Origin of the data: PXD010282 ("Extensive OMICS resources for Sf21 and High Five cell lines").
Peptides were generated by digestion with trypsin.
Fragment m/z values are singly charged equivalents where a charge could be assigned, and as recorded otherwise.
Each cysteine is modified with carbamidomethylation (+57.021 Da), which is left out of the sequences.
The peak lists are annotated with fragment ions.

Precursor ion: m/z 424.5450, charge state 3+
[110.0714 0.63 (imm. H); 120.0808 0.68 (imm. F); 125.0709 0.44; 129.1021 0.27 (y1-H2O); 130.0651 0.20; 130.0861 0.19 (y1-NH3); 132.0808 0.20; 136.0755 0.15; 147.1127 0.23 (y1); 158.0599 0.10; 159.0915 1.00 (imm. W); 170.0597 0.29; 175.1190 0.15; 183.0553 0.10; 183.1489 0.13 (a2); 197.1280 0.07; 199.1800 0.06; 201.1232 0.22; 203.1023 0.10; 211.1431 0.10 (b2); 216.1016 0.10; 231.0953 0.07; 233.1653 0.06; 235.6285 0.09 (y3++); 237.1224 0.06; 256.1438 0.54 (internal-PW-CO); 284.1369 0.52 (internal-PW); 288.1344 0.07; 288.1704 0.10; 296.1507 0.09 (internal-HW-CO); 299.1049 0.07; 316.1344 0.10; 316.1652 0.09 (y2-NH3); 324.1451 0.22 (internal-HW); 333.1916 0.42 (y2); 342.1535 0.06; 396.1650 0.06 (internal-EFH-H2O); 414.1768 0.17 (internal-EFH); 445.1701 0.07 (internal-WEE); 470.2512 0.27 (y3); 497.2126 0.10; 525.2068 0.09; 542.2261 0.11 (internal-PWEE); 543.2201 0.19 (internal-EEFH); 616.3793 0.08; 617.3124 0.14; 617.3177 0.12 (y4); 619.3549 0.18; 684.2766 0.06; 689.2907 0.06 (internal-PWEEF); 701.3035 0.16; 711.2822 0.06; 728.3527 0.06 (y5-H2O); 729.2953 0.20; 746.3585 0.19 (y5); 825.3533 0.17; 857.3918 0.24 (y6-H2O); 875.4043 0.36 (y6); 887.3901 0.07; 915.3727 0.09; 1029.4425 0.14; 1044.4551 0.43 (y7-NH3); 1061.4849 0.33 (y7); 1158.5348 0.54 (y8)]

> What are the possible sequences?
1) LPWEEFHWK (99%)

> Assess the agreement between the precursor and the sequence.
Against the calculated m/z of 424.5451, the error is -0.3 ppm.

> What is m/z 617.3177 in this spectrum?
The peak at m/z 617.3177 comes from y4, that is, the last 4 residues (FHWK), charge 1+.